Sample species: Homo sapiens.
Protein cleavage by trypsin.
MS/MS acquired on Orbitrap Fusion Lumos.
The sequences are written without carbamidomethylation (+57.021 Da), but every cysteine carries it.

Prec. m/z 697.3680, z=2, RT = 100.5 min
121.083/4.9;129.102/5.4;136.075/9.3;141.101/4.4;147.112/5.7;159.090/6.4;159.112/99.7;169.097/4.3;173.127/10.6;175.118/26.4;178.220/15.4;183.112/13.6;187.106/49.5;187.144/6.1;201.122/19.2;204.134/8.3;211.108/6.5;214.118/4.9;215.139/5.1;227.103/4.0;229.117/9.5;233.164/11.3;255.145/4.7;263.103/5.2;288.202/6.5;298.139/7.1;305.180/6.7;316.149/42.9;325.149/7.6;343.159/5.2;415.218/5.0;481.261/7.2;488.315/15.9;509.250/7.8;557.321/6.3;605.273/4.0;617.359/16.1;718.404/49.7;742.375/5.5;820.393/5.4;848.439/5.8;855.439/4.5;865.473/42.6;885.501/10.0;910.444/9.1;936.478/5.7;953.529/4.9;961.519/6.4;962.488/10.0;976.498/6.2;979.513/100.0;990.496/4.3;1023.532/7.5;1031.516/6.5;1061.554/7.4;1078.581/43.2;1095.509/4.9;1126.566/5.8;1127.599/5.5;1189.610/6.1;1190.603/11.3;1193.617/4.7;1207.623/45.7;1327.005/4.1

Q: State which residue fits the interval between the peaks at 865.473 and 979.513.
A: Gap: 114.040 | Match: asparagine (N) | Residue mass: 114.043

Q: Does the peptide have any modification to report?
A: The answer is no.

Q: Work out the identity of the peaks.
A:
- 159.112: a2
- 169.097: b2-H2O
- 173.127: int. SL-CO
- 175.118: y1
- 183.112: int. SL-H2O
- 187.106: b2
- 201.122: int. SL
- 211.108: int. VE-H2O
- 214.118: int. VN
- 229.117: int. VE
- 288.202: y2
- 298.139: b3-H2O
- 316.149: b3
- 325.149: int. EVN-H2O
- 343.159: int. EVN
- 415.218: b4
- 481.261: y8-H2O(2+)
- 488.315: y4
- 617.359: y5
- 718.404: y6
- 848.439: y7-NH3
- 865.473: y7
- 962.488: y8-NH3
- 979.513: y8
- 1061.554: y9-NH3
- 1078.581: y9
- 1189.610: y10-H2O
- 1190.603: y10-NH3
- 1207.623: y10

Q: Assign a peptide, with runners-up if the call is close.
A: SVEVNFTESLLR
P(correct): 99%
Other candidates: n/a

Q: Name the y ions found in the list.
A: y1, y2, y4, y5, y6, y7, y8, y9 and y10.

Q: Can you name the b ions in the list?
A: b2, b3 and b4.